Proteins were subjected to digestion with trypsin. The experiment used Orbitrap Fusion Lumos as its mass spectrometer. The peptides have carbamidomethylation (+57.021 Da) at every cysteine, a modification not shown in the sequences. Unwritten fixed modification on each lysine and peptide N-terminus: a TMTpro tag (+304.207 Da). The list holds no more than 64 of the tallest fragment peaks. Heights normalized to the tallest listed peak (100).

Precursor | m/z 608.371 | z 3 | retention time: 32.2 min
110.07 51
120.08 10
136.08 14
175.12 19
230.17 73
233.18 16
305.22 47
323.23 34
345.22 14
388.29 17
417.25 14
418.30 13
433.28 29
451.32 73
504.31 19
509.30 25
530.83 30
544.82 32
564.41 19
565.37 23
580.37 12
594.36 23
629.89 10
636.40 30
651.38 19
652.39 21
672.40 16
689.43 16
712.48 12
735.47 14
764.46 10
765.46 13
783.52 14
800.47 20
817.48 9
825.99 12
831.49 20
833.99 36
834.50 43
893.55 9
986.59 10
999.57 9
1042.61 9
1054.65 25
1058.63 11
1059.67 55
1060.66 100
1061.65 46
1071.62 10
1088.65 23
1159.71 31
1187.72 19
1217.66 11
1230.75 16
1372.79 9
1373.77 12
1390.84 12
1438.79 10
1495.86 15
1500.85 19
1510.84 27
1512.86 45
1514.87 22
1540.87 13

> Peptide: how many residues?
The peptide is 11 residues long.

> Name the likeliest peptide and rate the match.
  IRDQLSAVANK	90%

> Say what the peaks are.
tag ion 305.22, b3^2+ 345.22, b1 418.30, y1 451.32, b6^2+ 509.30, b7^2+ 544.82, y2 565.37, b8^2+ 594.36, y3 636.40, b3-NH3 672.40, b3 689.43, y4 735.47, b4-NH3 800.47, b4 817.48, y6 893.55, b7-NH3 1071.62, b7 1088.65, a8 1159.71, b8 1187.72, b10 1372.79

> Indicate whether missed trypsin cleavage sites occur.
Cleavage did not occur after R2; the total is 1.